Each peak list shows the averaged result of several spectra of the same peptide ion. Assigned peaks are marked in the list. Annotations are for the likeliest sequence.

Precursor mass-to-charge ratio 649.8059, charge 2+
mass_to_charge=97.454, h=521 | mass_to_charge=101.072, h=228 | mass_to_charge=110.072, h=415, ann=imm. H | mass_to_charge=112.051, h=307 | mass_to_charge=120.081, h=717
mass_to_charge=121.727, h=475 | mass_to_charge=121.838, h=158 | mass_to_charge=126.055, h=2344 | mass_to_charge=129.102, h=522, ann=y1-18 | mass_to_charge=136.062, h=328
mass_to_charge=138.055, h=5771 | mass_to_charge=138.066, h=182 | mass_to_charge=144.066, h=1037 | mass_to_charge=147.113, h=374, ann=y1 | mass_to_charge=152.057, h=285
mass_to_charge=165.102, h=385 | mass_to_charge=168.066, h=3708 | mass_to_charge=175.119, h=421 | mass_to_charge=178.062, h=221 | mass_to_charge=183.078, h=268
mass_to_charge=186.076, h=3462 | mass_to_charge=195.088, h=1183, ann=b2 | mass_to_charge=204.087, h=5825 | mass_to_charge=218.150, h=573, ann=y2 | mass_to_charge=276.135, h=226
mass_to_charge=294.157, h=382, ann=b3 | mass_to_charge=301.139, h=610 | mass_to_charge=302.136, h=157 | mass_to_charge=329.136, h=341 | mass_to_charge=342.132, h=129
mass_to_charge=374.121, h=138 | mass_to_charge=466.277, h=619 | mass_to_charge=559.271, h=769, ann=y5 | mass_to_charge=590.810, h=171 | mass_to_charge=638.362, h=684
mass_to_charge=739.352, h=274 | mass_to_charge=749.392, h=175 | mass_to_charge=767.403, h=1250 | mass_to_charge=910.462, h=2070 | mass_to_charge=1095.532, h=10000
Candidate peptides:
#1 GHVM[+15.9949]N[+0.9840]ALPEDAK (confidence 90%)
PTMs: oxidation on M4 and deamidation on N5; Molecular formula: C54H87N15O20S; Monoisotopic mass: 1297.5973 Da; Matched intensity: 9%; Bond coverage: 5 of 11; Protein's organism: Escherichia coli; Stretches of unproven order: G1-H2, M4-L7, P8-D10

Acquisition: Derived from Escherichia coli. Acquired with HCD fragmentation.